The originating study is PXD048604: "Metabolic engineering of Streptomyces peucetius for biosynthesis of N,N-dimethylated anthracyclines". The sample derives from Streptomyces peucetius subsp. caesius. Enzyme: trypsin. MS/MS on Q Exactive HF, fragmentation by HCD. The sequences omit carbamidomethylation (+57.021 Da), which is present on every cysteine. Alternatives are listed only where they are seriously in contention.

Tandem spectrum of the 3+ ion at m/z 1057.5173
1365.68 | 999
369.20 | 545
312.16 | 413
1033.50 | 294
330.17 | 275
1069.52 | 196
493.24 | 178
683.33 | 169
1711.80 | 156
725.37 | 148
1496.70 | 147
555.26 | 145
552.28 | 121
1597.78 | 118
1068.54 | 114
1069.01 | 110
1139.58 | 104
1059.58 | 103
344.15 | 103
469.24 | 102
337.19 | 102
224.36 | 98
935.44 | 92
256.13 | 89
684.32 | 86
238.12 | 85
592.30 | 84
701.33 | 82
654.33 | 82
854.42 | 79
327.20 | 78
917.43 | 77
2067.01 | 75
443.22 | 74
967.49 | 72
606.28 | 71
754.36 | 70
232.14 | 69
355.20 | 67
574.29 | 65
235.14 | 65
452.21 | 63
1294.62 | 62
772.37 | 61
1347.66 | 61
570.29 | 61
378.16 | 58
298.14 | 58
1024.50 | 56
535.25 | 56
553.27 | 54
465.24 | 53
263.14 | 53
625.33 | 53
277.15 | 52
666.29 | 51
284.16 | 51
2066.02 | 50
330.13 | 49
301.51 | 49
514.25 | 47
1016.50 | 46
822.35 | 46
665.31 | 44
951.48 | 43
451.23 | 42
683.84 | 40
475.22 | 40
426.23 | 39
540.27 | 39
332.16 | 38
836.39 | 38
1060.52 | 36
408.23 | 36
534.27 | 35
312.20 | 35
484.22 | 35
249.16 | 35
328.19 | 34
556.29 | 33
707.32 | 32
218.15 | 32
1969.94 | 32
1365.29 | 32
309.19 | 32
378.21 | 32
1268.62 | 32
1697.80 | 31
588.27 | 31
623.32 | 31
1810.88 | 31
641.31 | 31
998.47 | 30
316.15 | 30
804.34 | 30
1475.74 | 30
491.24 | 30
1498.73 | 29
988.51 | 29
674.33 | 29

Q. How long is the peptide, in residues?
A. 30 residues in total.

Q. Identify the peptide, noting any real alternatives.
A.
- DTLYVDDLVAPGTVNTMPEATLEAVADHGR (99%)

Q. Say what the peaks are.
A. 232.14 y2, 369.20 y3, 484.22 y4, 555.26 y5, 654.33 y6, 725.37 y7, 854.42 y8, 967.49 y9, 1068.54 y10, 1139.58 y11, 570.29 y11++, 1268.62 y12, 1365.68 y13, 1496.70 y14, 1597.78 y15, 1711.80 y16, 1810.88 y17, 2066.02 y20, 1033.50 y20++, 1069.01 y21++, 330.17 b3, 493.24 b4, 592.30 b5, 707.32 b6, 822.35 b7, 935.44 b8, 1498.73 b29++, 836.39 y8-H2O, 1347.66 y13-H2O, 674.33 y13-H2O++, 1024.50 y20-H2O++, 1060.52 y21-NH3++, 312.16 b3-H2O, 475.22 b4-H2O, 574.29 b5-H2O, 804.34 b7-H2O, 917.43 b8-H2O, 1016.50 b9-H2O, 465.24 a4, 235.14 internal-YV-CO, 238.12 internal-PGT-H2O, 249.16 internal-LY-CO, 256.13 internal-PGT, 263.14 internal-YV, 277.15 internal-LY, 298.14 internal-PEA, 328.19 internal-DLV, 330.13 internal-VDD, 344.15 internal-DDL, 355.20 internal-PGTV, 378.16 internal-YVD, 443.22 internal-VDDL, 469.24 internal-PGTVN, 641.31 internal-PEATLE, 1069.52 y21++ M+1, 2067.01 y20 M+1